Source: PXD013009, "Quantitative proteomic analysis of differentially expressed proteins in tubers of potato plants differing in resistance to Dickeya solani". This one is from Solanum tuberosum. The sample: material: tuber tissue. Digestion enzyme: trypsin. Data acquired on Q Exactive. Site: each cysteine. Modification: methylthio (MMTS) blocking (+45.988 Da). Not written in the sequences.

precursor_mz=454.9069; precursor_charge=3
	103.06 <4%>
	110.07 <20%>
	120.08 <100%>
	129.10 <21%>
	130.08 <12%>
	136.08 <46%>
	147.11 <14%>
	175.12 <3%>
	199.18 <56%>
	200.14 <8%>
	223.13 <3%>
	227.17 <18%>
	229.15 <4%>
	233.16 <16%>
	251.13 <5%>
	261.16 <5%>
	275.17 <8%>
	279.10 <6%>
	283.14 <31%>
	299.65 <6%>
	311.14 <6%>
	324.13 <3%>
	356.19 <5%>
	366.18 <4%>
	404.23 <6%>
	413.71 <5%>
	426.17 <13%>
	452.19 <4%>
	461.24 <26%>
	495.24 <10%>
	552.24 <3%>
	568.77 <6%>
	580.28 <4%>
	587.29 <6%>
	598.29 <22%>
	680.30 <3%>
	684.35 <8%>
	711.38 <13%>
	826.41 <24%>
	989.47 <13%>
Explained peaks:
| m/z | ion |
|---|---|
| 147.11 | y1 +K |
| 275.17 | y3 +GA |
| 461.24 | y5 +GE |
| 598.29 | y6 +H |
| 299.65 | y6 2+ |
| 711.38 | y7 +L |
| 356.19 | y7 2+ |
| 826.41 | y8 +D |
| 413.71 | y8 2+ |
| 989.47 | y9 +Y |
| 495.24 | y9 2+ |
| 568.77 | y10 2+ +F |
| 227.17 | b2 +LL |
| 129.10 | y1-H2O |
| 200.14 | y2-H2O |
| 580.28 | y6-H2O |
| 199.18 | a2 |
| 261.16 | internal LF |
| 279.10 | internal YD |
| 283.14 | internal FY-CO |
| 311.14 | internal FY |
| 324.13 | internal HGE |
| 366.18 | internal DLH |
| 426.17 | internal FYD |
| 110.07 | Imm-H |
| 120.08 | Imm-F |
| 136.08 | Imm-Y |
Assignment: LLFYDLHGEGAK, probability 99%
Modified residues: none | Formula: C64H95N15O18 | Calculated monoisotopic mass: 1361.6980 Da | Precursor error: +0.7 ppm | Explained intensity: 86% | Bond coverage: 8 of 11 | Observed mass: 1361.699 Da